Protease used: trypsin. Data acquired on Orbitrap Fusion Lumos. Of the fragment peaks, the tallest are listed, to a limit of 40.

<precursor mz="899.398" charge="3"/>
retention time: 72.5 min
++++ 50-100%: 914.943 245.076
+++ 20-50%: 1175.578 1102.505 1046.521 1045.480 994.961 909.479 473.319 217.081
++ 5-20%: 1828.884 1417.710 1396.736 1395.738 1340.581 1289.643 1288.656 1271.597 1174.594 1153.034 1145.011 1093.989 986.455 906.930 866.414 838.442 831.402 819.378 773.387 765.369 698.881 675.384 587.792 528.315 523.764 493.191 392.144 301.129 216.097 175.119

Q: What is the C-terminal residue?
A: R (arginine).

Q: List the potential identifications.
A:
#1 DEFTNTC[Carbamidomethyl]PADQEIEHAYSDVAKR 0.99

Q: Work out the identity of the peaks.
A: 175.119 is y(1), 473.319 is y(4), 675.384 is y(6), 838.442 is y(7), 909.479 is y(8), 1046.521 is y(9), 523.764 is y(9)++, 1175.578 is y(10), 1288.656 is y(11), 1417.710 is y(12), 773.387 is y(13)++, 866.414 is y(15)++, 1828.884 is y(16), 914.943 is y(16)++, 994.961 is y(17)++, 1045.480 is y(18)++, 1102.505 is y(19)++, 1153.034 is y(20)++, 245.076 is b(2), 392.144 is b(3), 493.191 is b(4), 986.455 is y(17)-NH3++, 1093.989 is y(19)-NH3++, 217.081 is a(2), 216.097 is internal TN

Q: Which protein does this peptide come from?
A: Chloride intracellular channel protein 6 (CLIC6, Q96NY7), residues 680 to 702.

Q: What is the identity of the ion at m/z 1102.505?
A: At m/z 1102.505 the ion is y(19)++, which denotes the last 19 residues (NTCPADQEIEHAYSDVAKR), charge 2+.